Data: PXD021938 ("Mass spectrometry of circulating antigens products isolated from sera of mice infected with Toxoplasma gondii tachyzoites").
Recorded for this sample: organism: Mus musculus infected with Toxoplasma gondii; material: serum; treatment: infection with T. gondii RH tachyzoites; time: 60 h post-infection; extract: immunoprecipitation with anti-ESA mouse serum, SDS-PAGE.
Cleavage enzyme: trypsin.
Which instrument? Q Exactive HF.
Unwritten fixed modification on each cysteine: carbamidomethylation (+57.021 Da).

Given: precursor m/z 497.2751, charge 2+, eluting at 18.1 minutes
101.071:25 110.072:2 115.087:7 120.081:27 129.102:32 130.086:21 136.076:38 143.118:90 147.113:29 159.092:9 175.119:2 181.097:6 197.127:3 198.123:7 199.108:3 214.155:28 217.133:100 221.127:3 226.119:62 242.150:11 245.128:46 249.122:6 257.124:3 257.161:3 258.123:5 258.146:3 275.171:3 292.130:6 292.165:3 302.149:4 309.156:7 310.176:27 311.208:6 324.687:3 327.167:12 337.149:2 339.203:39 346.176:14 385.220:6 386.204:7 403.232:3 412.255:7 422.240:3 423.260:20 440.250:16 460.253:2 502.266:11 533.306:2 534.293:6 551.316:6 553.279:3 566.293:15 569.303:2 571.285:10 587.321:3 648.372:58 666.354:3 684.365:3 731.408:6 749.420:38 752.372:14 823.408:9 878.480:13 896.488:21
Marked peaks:
101.07,Imm-Q
120.08,Imm-F
129.10,y1-H2O
130.09,y1-NH3
136.08,Imm-Y
147.11,y1
181.10,internal TP-H2O
198.12,internal PQ-CO
199.11,internal TP
214.16,internal QI-CO
217.13,a2
221.13,internal FT-CO
226.12,internal PQ
242.15,internal QI
245.13,b2
249.12,internal FT
292.17,y2-H2O
309.16,internal TPQ-H2O
310.18,y2
324.69,y5²⁺
327.17,internal TPQ
339.20,internal PQI
346.18,b3
423.26,y3
440.25,internal TPQI
502.27,internal PQIY
533.31,y4-H2O
534.29,y4-NH3
551.32,y4
553.28,b5-H2O
571.29,b5
648.37,y5
666.35,b6-H2O
684.37,b6
731.41,y6-H2O
749.42,y6
878.48,y7-H2O
896.49,y7
Best hit: PFTPQIYK
How sure: 0.99
Chemical formula: C49H72N10O12
Calculated monoisotopic mass: 992.5331 Da
Explained intensity: 78%
Backbone bonds with an ion: 7 of 7
Residues the ladder does not order: none